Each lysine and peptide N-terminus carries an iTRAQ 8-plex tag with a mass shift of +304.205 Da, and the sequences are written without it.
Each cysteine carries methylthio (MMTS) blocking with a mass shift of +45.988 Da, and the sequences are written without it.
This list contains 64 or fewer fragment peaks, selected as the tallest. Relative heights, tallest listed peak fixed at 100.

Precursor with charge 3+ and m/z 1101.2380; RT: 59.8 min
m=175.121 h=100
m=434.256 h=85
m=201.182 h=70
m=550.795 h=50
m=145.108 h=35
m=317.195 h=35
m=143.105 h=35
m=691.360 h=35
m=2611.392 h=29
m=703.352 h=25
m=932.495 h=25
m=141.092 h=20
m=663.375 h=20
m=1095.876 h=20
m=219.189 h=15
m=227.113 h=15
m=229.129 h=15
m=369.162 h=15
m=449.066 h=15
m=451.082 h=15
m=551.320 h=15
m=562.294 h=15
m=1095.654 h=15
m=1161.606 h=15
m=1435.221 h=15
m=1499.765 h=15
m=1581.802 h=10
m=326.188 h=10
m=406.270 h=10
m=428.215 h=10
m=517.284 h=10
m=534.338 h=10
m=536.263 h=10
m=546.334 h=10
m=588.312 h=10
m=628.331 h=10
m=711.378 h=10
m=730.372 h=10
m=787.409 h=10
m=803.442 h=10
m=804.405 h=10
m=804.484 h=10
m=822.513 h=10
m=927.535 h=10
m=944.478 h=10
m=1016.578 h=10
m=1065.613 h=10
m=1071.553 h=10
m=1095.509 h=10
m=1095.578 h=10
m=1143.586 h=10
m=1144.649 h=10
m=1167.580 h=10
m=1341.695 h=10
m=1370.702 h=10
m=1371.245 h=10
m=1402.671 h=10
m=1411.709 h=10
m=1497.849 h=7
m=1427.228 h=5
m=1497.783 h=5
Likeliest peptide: EQELQQTLQQEQSVLDQLRGEAEAAR (probable)
Molecular formula: C130[13C]7H229N42[15N]O51
Theoretical neutral mass: 3300.6853 Da
Precursor error: +2.1 ppm
Backbone bonds with an ion: 8 of 25
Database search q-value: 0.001
Source protein: Plectin (PLEC, Q15149)
Protein positions: 2199-2224
Observed mass: 3300.692 Da
Fragment assignments:
m=175.121 h=100 = y1
m=434.256 h=85 = b1
m=201.182 h=70 = n/a
m=550.795 h=50 = y10 2+
m=145.108 h=35 = n/a
m=317.195 h=35 = y3
m=143.105 h=35 = n/a
m=691.360 h=35 = b3
m=2611.392 h=29 = y23
m=703.352 h=25 = n/a
m=932.495 h=25 = b5
m=141.092 h=20 = n/a
m=663.375 h=20 = n/a
m=1095.876 h=20 = n/a
m=219.189 h=15 = n/a
m=227.113 h=15 = n/a
m=229.129 h=15 = y2-NH3
m=369.162 h=15 = n/a
m=449.066 h=15 = n/a
m=451.082 h=15 = n/a
m=551.320 h=15 = n/a
m=562.294 h=15 = n/a
m=1095.654 h=15 = n/a
m=1161.606 h=15 = b7
m=1435.221 h=15 = n/a
m=1499.765 h=15 = n/a
m=1581.802 h=10 = n/a
m=326.188 h=10 = n/a
m=406.270 h=10 = n/a
m=428.215 h=10 = n/a
m=517.284 h=10 = n/a
m=534.338 h=10 = n/a
m=536.263 h=10 = n/a
m=546.334 h=10 = n/a
m=588.312 h=10 = n/a
m=628.331 h=10 = n/a
m=711.378 h=10 = n/a
m=730.372 h=10 = n/a
m=787.409 h=10 = b4-NH3
m=803.442 h=10 = n/a
m=804.405 h=10 = n/a
m=804.484 h=10 = n/a
m=822.513 h=10 = n/a
m=927.535 h=10 = n/a
m=944.478 h=10 = n/a
m=1016.578 h=10 = n/a
m=1065.613 h=10 = n/a
m=1071.553 h=10 = n/a
m=1095.509 h=10 = n/a
m=1095.578 h=10 = prec-NH3 3+
m=1143.586 h=10 = b7-H2O
m=1144.649 h=10 = n/a
m=1167.580 h=10 = n/a
m=1341.695 h=10 = n/a
m=1370.702 h=10 = y24 2+
m=1371.245 h=10 = n/a
m=1402.671 h=10 = n/a
m=1411.709 h=10 = n/a
m=1497.849 h=7 = n/a
m=1427.228 h=5 = n/a
m=1497.783 h=5 = y14-NH3

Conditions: Taxon: Homo sapiens. Recorded for this sample: strain: Calu-3; material: cells. Proteins were proteolysed with trypsin. Acquired on TripleTOF 5600.